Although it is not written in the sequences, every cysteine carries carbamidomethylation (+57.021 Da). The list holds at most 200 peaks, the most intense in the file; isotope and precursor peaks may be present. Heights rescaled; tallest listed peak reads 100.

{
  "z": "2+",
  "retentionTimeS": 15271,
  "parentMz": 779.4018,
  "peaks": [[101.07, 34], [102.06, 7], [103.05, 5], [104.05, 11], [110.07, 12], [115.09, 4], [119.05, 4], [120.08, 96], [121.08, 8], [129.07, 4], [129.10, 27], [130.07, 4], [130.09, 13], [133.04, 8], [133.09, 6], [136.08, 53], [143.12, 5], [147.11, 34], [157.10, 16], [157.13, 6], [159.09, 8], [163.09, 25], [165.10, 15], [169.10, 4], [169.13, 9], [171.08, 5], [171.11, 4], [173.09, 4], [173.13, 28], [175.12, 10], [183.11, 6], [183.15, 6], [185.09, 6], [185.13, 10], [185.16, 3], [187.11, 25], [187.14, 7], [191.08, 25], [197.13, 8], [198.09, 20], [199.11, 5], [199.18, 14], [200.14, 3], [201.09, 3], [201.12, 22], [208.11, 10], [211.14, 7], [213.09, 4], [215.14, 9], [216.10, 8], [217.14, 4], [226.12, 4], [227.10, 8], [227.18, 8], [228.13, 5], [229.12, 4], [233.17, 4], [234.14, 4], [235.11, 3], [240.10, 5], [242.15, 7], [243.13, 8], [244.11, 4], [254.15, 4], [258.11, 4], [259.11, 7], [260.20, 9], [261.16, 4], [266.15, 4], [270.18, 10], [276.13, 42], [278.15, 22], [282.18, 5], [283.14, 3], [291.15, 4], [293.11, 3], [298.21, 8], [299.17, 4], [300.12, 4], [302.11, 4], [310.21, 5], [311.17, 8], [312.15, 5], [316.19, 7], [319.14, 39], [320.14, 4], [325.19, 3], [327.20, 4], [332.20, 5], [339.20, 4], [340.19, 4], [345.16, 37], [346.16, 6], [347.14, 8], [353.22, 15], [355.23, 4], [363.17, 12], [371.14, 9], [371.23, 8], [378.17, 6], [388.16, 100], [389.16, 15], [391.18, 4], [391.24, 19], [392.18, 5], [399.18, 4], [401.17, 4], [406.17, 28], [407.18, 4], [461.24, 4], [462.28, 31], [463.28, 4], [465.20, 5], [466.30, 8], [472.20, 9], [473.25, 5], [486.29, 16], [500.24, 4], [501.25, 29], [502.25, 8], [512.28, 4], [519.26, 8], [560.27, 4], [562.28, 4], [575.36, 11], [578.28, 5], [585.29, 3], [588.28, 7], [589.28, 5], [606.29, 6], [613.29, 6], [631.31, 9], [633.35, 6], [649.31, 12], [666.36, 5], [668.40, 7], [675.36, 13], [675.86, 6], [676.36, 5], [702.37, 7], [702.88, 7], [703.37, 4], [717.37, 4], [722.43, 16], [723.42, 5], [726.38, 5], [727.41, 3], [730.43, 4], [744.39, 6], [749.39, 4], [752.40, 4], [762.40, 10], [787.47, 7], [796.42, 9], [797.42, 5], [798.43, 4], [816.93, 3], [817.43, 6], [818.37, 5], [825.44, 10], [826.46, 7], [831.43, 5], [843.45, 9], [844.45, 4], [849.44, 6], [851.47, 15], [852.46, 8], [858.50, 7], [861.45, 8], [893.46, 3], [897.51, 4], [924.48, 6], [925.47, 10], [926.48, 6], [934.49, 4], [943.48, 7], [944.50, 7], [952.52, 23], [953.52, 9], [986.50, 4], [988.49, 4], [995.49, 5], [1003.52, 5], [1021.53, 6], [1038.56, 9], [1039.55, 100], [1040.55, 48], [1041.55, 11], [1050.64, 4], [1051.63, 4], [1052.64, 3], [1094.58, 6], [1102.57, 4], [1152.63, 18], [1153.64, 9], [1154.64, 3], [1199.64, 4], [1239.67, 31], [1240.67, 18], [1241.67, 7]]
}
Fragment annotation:
m/z 147.11: y1+
m/z 278.15: y2+
m/z 391.24: y3+
m/z 462.28: y4+
m/z 575.36: y5+
m/z 722.43: y6+
m/z 851.47: y7+
m/z 952.52: y8+
m/z 1039.55: y9+
m/z 1152.63: y10+
m/z 1239.67: y11+
m/z 191.08: b1+
m/z 319.14: b2+
m/z 406.17: b3+
m/z 519.26: b4+
m/z 606.29: b5+
m/z 129.10: y1-H2O+
m/z 130.09: y1-NH3+
m/z 1021.53: y9-H2O+
m/z 675.36: y12-H2O++
m/z 302.11: b2-NH3+
m/z 388.16: b3-H2O+
m/z 501.25: b4-H2O+
m/z 588.28: b5-H2O+
m/z 818.37: b7-H2O+
m/z 163.09: a1+
m/z 291.15: a2+
m/z 378.17: a3+
m/z 157.13: internal LA-CO
m/z 173.13: internal SI-CO
m/z 183.11: internal SI-H2O
m/z 185.13: internal LA
m/z 198.09: internal QS-H2O
m/z 201.12: internal SI
m/z 216.10: internal QS
m/z 233.17: internal FL-CO
m/z 261.16: internal FL
m/z 298.21: internal LAL
m/z 332.20: internal FLA
m/z 461.24: internal EFLA
m/z 465.20: internal STEF
m/z 101.07: imm Q
m/z 102.06: imm E
m/z 104.05: imm M
m/z 120.08: imm F
m/z 121.08: imm F 13C
m/z 320.14: b2+ 13C
m/z 389.16: b3-H2O+ 13C
m/z 407.18: b3+ 13C
m/z 463.28: y4+ 13C
m/z 502.25: b4-H2O+ 13C
m/z 589.28: b5-H2O+ 13C
m/z 953.52: y8+ 13C
m/z 1040.55: y9+ 13C
m/z 1041.55: y9+ 13C2
m/z 1153.64: y10+ 13C
m/z 1154.64: y10+ 13C2
m/z 1240.67: y11+ 13C
m/z 1241.67: y11+ 13C2
Best match: (carb)-FQSISTEFLALMK (very high)
PTMs: carbamylation on the N-terminus
Error: -1.2 ppm
Protein: Cytoplasmic dynein 1 heavy chain 1 (DYNC1H1, Q14204)
Location: 1568-1580
Taxon: Homo sapiens
Measured neutral mass: 1556.789 Da
Order not fixed by the main ion series: none

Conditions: The sample was taken from Homo sapiens. Recorded for this sample: material: cell line; strain: KURAMOCHI. Proteins were digested with trypsin. The data were collected using HCD fragmentation.